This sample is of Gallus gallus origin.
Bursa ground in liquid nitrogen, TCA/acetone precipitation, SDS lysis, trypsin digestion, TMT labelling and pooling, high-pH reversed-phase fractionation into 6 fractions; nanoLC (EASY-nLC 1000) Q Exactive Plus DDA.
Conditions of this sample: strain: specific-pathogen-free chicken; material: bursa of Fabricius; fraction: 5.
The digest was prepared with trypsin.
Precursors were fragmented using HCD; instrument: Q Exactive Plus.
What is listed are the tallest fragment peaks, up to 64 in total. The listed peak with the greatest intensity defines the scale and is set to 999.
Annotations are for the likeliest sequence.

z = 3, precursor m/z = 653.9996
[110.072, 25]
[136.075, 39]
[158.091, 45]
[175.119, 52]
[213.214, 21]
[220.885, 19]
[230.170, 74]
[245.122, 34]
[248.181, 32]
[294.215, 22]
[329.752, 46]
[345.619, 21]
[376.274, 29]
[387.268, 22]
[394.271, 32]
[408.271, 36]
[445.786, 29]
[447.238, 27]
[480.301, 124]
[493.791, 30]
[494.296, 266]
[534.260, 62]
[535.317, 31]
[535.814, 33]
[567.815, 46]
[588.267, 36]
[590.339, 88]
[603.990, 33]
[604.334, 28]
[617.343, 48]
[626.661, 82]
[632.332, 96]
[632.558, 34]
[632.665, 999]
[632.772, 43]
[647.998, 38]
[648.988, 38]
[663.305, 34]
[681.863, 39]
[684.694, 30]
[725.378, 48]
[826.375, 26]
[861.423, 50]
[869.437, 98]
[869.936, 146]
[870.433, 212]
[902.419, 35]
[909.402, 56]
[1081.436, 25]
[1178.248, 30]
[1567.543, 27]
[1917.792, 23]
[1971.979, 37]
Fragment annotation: immonium Y (136.08), y1-17 (158.09), y1 (175.12), cleaved tag (230.17), y2-17 (245.12), b1^2 (294.22), b3^2 (408.27), y4 (447.24), b5^2 (494.30), y5 (534.26), b6^2 (567.82), p-64^3 (632.67), p-18^3 (648.00), y6 (663.31), y7 (826.38), y8-64 (909.40)
Peptide call: [TMT6plex]-K[TMT6plex]VEGDM[Oxidation]YESANSR (0.99)
Modified residues: a TMT 6/10/11-plex tag on the N-terminus, a TMT 6/10/11-plex tag on K1 and oxidation on M6 | Calculated mass: 1958.9773 Da | Mass error: -0.2 ppm | Backbone bonds with an ion: 8 of 12